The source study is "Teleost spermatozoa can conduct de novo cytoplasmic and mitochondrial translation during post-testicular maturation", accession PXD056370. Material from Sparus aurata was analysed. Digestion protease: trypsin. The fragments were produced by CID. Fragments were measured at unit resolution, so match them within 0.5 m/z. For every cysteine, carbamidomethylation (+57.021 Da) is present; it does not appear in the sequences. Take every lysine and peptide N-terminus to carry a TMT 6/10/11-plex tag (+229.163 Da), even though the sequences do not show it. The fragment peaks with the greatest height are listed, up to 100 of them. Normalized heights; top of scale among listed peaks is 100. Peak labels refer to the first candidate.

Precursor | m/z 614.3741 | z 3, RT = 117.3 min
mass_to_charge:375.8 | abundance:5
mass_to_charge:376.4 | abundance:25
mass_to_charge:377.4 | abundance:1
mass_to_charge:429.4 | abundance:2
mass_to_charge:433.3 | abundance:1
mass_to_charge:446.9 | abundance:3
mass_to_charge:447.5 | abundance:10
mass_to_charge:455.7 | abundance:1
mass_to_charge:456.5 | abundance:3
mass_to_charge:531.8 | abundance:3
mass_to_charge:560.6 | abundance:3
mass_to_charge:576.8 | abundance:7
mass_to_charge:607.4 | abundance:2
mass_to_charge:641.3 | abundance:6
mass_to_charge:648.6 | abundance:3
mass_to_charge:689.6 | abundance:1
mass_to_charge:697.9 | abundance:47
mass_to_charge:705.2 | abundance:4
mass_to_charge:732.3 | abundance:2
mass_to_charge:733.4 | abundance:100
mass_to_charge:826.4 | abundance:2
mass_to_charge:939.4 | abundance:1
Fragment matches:
  376.4 y1
  377.4 y1 M+1
  429.4 y2-H2O
  446.9 b8-H2O 2+
  447.5 y2
  456.5 b2
  560.6 y3
  607.4 y10-H2O 2+
  641.3 b11 2+
  689.6 y4
  697.9 b12 2+
  733.4 b13 2+
Top candidate: LIPGAGATEIELAK, 90%
Explained intensity: 87%
Protein's organism: Sparus aurata
Order not shown by the fragments: L1-I2, P3-I10